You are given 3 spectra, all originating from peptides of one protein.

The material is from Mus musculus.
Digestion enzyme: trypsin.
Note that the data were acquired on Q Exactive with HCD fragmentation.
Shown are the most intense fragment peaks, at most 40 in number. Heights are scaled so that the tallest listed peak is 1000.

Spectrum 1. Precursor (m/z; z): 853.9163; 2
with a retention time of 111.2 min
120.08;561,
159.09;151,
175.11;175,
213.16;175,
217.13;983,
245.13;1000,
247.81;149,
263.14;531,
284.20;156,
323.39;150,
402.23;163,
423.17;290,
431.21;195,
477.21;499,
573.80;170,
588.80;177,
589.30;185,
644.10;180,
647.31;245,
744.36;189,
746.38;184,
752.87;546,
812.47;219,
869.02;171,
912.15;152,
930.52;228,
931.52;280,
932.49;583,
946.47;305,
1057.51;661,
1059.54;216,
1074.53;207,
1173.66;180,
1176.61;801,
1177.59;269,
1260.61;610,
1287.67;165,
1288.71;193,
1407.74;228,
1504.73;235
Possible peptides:
1) TTPFWQAEVGLHSSF: 99%
Fragment assignments:
y10-NH3	1057.51
y11	1260.61
imm. F	120.08
y13(2+)	752.87
y4	477.21
y9	946.47
y6	647.31
y13	1504.73
y10	1074.53
int(PFW)	431.21
y13-NH3(2+)	744.36
y7	746.38
a2	175.11
imm. W	159.09

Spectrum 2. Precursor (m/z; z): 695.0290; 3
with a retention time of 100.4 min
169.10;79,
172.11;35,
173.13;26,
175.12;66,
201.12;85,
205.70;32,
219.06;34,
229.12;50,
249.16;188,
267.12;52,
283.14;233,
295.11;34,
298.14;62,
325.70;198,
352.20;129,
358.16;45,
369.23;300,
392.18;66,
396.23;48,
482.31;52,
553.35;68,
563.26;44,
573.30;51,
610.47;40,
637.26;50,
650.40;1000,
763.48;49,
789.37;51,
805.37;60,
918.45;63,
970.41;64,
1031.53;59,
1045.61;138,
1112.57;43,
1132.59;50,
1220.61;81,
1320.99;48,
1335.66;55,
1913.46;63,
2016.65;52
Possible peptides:
1) MYENVLNSSPGQLPALPPR: 99%
Fragment assignments:
y6	650.40
y3	369.23
int(PGQ)	283.14
y6(2+)	325.70
y3-NH3	352.20
int(PA)	169.10
y5	553.35
y1	175.12
a2	267.12
b5	637.26
y7	763.48
int(PGQL)	396.23
b2	295.11

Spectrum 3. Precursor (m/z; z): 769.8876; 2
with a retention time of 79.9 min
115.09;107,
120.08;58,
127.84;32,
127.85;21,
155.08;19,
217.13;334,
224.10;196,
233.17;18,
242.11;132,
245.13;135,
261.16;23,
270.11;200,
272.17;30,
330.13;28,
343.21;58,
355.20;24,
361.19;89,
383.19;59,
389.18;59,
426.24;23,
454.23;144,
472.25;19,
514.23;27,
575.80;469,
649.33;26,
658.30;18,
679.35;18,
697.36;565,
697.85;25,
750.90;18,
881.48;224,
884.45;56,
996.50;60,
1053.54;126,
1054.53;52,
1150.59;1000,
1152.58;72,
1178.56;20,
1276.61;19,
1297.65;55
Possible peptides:
1) GSPFPGDLAPQEAPR: 99%
Fragment assignments:
y11	1150.59
y6	697.36
y11(2+)	575.80
int(PF-CO)	217.13
y8	881.48
int(PGD)	270.11
b3-H2O	224.10
int(PGDLA)	454.23
int(PF)	245.13
b3	242.11
y10	1053.54
a4	361.19
y9	996.50
b4	389.18
int(PGDL)	383.19
y3	343.21
imm. F	120.08
y12	1297.65
y2	272.17
int(PFPGD)	514.23
y12(2+)	649.33
y13(2+)	697.85
b12-H2O	1178.56
int(PG)	155.08
y4	472.25
y6-H2O	679.35

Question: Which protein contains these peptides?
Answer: SLP adapter and CSK-interacting membrane protein (Scimp, Q3UU41).

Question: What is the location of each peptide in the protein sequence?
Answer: MYENVLNSSPGQLPALPPR (57-75), GSPFPGDLAPQEAPR (76-90), TTPFWQAEVGLHSSF (136-150).

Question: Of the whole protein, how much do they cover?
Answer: Coverage: 49 of 150 residues, 33%.